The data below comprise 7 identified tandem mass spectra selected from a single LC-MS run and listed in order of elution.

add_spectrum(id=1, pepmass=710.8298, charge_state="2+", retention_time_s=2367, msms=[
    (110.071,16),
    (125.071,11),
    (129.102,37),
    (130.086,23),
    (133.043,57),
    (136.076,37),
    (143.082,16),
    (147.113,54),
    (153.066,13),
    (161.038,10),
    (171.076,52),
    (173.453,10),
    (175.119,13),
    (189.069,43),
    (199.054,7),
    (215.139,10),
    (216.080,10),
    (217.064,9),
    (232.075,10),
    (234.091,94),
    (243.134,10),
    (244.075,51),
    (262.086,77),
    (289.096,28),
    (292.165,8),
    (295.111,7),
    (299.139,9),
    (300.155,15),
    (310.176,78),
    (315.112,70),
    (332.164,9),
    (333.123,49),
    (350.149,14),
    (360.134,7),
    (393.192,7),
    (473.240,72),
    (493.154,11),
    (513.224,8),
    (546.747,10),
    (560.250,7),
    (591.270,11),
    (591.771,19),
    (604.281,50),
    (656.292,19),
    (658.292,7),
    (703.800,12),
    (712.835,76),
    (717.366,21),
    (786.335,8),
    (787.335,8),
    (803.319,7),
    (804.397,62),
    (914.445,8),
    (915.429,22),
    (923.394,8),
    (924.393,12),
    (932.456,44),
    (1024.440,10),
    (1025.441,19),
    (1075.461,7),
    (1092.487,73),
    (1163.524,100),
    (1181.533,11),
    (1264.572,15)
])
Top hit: IEGVTHEFDSMR
Assignment confidence: high, 90%
Competing matches: none
Mods: none
Calculated monoisotopic mass: 1419.6453 Da
Matched intensity: 4%
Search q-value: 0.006
Peak assignments: 110.071 [imm H] | 175.119 [y1] | 215.139 [a2] | 243.134 [b2] | 300.155 [b3] | 393.192 [y3]

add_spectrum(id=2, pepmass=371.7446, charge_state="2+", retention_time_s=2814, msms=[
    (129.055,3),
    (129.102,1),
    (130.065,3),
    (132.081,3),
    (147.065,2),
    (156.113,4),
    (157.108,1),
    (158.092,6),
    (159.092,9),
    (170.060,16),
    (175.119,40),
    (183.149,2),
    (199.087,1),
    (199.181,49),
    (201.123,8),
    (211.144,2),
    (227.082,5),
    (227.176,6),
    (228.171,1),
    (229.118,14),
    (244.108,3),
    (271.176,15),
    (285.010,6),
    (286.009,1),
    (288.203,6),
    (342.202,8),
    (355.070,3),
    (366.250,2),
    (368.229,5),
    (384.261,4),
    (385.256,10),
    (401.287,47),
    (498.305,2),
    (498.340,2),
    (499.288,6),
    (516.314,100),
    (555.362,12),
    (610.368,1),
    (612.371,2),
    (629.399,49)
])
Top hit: ILGAGIAK
Assignment confidence: high, 85%
Competing matches: something else, very low, 15%
Mods: none
Calculated monoisotopic mass: 741.4749 Da
Matched intensity: 48%
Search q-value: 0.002
Peak assignments: 129.102 [y1-H2O] | 199.181 [a2] | 201.123 [y2-NH3] | 227.176 [b2] | 499.288 [y6-NH3] | 516.314 [y6] | 612.371 [y7-NH3] | 629.399 [y7]

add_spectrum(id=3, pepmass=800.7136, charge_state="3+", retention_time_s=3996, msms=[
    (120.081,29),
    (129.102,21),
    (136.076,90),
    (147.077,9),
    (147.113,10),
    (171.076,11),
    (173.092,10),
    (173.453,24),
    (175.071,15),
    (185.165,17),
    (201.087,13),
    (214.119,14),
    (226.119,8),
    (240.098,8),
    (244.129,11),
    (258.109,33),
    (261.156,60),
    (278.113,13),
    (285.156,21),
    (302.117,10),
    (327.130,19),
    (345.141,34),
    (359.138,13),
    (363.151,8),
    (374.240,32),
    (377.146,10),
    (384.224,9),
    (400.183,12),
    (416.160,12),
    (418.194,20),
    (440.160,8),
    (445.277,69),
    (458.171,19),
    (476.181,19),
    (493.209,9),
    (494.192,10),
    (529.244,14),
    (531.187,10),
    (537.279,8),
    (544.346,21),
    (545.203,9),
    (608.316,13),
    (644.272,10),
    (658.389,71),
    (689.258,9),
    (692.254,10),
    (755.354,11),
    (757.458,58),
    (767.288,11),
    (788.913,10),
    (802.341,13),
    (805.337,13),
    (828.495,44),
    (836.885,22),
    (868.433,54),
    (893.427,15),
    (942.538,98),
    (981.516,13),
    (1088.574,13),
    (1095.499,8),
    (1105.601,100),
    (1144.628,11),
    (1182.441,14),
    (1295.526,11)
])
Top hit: SSTSMSADGPM[+15.9949]NLYNAVNVAINK
Assignment confidence: very high, 99%
Competing matches: none
Mods: oxidation on M11
Calculated monoisotopic mass: 2399.1097 Da
Matched intensity: 68%
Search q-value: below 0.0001
Peak assignments: 129.102 [y1-H2O] | 136.076 [imm Y] | 147.077 [a2] | 147.113 [y1] | 175.071 [b2] | 214.119 [internal VN] | 244.129 [y2-NH3] | 258.109 [b3-H2O] | 261.156 [y2] | 278.113 [internal YN] | 285.156 [internal NAV] | 302.117 [internal GPM[+15.9949]] | 345.141 [b4-H2O] | 359.138 [internal PM[+15.9949]N] | 363.151 [b4] | 374.240 [y3] | 384.224 [internal AVNV] | 416.160 [internal GPM[+15.9949]N] | 445.277 [y4] | 476.181 [b5-H2O] | 494.192 [b5] | 544.346 [y5] | 658.389 [y6] | 757.458 [y7] | 767.288 [b8] | 788.913 [y14++] | 828.495 [y8] | 942.538 [y9] | 1088.574 [y10-NH3] | 1105.601 [y10] | 1182.441 [b12] | 1295.526 [b13]

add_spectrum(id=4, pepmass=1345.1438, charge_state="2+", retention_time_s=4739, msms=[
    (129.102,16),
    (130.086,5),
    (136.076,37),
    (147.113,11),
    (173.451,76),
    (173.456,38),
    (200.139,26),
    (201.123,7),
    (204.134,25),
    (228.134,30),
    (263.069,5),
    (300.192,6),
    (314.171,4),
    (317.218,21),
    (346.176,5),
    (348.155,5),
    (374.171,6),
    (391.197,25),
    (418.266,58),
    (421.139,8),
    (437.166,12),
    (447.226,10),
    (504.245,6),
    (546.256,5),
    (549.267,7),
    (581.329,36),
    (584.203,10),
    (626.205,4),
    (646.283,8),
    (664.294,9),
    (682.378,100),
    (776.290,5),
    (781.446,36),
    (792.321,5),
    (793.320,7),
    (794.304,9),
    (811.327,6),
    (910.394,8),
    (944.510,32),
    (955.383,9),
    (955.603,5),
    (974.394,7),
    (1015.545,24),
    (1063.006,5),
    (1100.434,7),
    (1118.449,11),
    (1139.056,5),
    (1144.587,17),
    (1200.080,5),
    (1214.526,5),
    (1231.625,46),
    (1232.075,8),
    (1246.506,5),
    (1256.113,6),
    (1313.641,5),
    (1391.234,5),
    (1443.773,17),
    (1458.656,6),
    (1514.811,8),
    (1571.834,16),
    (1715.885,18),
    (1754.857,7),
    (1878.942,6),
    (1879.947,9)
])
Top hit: NLYGTDM[+15.9949]YGSGAVLSEAYVTYTLGK
Assignment confidence: very high, 99%
Competing matches: none
Mods: oxidation on M7
Calculated monoisotopic mass: 2688.2629 Da
Matched intensity: 76%
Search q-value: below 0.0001
Peak assignments: 129.102 [y1-H2O] | 130.086 [y1-NH3] | 136.076 [imm Y] | 147.113 [y1] | 200.139 [a2] | 201.123 [internal LS] | 204.134 [y2] | 228.134 [b2] | 263.069 [internal DM[+15.9949]] | 300.192 [y3-NH3] | 317.218 [y3] | 374.171 [b3-NH3] | 391.197 [b3] | 418.266 [y4] | 421.139 [internal GTDM[+15.9949]] | 437.166 [internal YGTD] | 549.267 [b5] | 581.329 [y5] | 646.283 [b6-H2O] | 664.294 [b6] | 682.378 [y6] | 781.446 [y7] | 793.320 [b7-H2O] | 794.304 [b7-NH3] | 811.327 [b7] | 910.394 [b8-CH4SO] | 944.510 [y8] | 974.394 [b8] | 1015.545 [y9] | 1100.434 [b10-H2O] | 1118.449 [b10] | 1144.587 [y10] | 1231.625 [y11] | 1246.506 [b12] | 1443.773 [y13] | 1458.656 [b14] | 1514.811 [y14] | 1571.834 [y15] | 1715.885 [y17] | 1878.942 [y18] | 1879.947 [y18 13C]

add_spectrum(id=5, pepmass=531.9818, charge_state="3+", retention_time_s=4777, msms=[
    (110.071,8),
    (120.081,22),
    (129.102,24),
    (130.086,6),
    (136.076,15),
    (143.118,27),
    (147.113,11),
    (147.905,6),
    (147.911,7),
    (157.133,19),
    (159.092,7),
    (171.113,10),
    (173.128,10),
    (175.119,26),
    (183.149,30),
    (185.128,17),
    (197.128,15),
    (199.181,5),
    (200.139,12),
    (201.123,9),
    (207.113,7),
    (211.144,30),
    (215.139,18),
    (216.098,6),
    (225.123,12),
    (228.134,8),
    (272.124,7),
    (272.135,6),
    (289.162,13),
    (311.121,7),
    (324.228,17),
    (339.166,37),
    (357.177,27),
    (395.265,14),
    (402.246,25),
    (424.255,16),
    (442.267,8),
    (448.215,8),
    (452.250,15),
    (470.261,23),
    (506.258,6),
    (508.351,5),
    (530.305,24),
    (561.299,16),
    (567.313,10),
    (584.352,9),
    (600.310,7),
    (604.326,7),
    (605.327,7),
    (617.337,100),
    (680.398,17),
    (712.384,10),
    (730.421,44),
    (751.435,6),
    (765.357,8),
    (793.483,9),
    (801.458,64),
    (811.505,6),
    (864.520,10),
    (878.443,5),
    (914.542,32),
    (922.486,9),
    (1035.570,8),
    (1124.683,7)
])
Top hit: ELNIPIIALSQLNR
Assignment confidence: very high, 99%
Competing matches: none
Mods: none
Calculated monoisotopic mass: 1592.9250 Da
Matched intensity: 70%
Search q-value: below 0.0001
Peak assignments: 157.133 [internal IA-CO] | 173.128 [internal LS-CO] | 175.119 [y1] | 183.149 [internal IP-CO] | 185.128 [internal IA] | 200.139 [internal LN-CO] | 201.123 [internal LS] | 211.144 [internal IP] | 215.139 [a2] | 216.098 [internal SQ] | 225.123 [b2-H2O] | 228.134 [internal LN] | 272.135 [y2-NH3] | 289.162 [y2] | 324.228 [internal IPI] | 339.166 [b3-H2O] | 357.177 [b3] | 395.265 [internal PIIA] | 402.246 [y3] | 442.267 [a4] | 452.250 [b4-H2O] | 470.261 [b4] | 508.351 [internal PIIAL] | 530.305 [y4] | 567.313 [b5] | 600.310 [y5-NH3] | 617.337 [y5] | 680.398 [b6] | 730.421 [y6] | 793.483 [b7] | 801.458 [y7] | 864.520 [b8] | 914.542 [y8] | 1124.683 [y10]

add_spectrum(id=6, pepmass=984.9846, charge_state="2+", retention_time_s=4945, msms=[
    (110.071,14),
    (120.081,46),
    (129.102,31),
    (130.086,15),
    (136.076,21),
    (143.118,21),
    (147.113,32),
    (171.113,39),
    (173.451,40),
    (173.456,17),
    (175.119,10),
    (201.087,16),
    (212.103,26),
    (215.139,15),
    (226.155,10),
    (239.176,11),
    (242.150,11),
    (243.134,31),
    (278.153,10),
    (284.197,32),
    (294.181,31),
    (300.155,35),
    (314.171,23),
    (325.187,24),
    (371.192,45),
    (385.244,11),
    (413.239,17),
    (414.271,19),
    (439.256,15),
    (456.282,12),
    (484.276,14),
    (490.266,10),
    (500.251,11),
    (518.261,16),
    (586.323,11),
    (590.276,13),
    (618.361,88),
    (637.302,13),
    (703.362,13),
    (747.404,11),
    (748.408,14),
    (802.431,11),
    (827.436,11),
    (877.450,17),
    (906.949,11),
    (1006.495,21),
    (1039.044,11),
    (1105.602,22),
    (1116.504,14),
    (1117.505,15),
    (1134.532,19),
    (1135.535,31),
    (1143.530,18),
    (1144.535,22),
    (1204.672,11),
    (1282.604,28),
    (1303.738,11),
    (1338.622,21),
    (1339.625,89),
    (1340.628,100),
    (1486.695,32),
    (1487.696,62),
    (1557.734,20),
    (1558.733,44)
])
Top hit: LGLEAFGFEEEEPNIFK
Assignment confidence: very high, 99%
Competing matches: none
Mods: none
Calculated monoisotopic mass: 1967.9517 Da
Matched intensity: 38%
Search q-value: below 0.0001
Peak assignments: 120.081 [imm F] | 129.102 [y1-H2O] | 130.086 [y1-NH3] | 143.118 [a2] | 147.113 [y1] | 171.113 [b2] | 284.197 [b3] | 294.181 [y2] | 300.155 [internal GLE] | 314.171 [internal LEA] | 325.187 [internal PNI] | 371.192 [internal GLEA] | 385.244 [a4] | 413.239 [b4] | 456.282 [a5] | 484.276 [b5] | 618.361 [y5] | 747.404 [y6] | 1117.505 [y9-NH3] | 1134.532 [y9] | 1338.622 [y11]

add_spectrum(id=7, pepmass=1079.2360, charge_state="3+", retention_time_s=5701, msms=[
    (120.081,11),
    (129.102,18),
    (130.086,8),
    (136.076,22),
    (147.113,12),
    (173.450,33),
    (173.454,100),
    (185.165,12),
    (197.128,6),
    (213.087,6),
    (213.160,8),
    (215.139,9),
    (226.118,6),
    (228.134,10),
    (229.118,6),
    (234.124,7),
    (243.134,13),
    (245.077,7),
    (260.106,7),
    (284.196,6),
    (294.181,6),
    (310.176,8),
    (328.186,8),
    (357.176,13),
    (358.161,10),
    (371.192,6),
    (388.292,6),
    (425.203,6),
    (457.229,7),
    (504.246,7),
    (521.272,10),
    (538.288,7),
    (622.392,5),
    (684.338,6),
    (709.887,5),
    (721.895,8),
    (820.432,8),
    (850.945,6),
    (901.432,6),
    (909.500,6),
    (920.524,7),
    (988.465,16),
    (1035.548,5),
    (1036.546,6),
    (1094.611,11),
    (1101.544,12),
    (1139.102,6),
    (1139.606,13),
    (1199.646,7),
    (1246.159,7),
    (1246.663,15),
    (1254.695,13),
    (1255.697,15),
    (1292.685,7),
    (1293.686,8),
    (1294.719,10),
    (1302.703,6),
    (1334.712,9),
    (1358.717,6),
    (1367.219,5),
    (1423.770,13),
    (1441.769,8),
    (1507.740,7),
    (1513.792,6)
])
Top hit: IENFELNVDIEETGKVISVADGVANVYGLK
Assignment confidence: high, 90%
Competing matches: none
Mods: none
Calculated monoisotopic mass: 3234.6660 Da
Matched intensity: 25%
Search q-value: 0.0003
Peak assignments: 120.081 [imm F] | 129.102 [y1-H2O] | 130.086 [y1-NH3] | 136.076 [imm Y] | 147.113 [y1] | 215.139 [a2] | 243.134 [b2] | 357.176 [b3] | 504.246 [b4] | 920.524 [y9] | 1035.548 [y10] | 1036.546 [y10 13C] | 1139.102 [y22++] | 1139.606 [y22++ 13C] | 1292.685 [y13] | 1293.686 [y25-NH3++]

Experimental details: The study covers Sulfurospirillum multivorans and Sulfurospirillum cavolei NBRC 109482. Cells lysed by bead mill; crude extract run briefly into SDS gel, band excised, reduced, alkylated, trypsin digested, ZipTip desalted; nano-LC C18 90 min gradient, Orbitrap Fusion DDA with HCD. Sample details: material: cells; extract: crude extract, short SDS gel cleanup. The peptides come from proteins digested with trypsin. The measurements used Orbitrap Fusion as the mass spectrometer and HCD for fragmentation.